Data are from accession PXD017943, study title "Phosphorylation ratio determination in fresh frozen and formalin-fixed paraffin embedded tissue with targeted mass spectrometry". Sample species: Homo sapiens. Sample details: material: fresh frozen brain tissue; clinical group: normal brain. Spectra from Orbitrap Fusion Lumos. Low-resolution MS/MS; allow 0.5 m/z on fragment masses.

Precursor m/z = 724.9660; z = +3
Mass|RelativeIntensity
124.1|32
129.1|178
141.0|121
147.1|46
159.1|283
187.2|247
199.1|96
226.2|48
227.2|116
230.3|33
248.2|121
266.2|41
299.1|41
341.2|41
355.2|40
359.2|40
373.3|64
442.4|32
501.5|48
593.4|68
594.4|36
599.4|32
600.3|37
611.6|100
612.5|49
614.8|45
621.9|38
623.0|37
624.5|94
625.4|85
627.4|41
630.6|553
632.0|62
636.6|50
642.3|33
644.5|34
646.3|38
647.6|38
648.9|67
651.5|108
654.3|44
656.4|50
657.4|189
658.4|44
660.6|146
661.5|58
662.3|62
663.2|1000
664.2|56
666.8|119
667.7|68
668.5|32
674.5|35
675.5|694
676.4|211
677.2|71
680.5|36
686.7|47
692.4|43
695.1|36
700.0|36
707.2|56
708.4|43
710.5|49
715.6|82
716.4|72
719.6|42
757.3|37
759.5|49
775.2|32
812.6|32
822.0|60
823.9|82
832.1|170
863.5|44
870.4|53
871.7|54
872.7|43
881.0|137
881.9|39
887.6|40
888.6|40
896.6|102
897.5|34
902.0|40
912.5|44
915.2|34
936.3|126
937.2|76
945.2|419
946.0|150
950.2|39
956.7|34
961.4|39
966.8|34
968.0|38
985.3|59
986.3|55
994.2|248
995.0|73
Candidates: {"GEPENEEKEENKS(ph)SEETK": 0.80, "GEPENEEKEENKSS(ph)EETK": 0.15}
Observed mass: 2171.876 Da
Labelled peaks (best match): 663.2 [y(16)+++]; 630.6 [y(10)++ or y(15)+++]; 945.2 [y(15)++ or y(16)-H3PO4++]; 159.1 [a(2)]; 994.2 [y(16)++]; 187.2 [b(2)]; 129.1 [y(1)-H2O]; 832.1 [y(14)-H3PO4++]; 881.0 [y(14)++]; 248.2 [y(2)]; 896.6 [y(15)-H3PO4++]; 823.9 [y(13)++]; 593.4 [y(5)]; 662.3 [y(6)-H3PO4]; 147.1 [y(1)]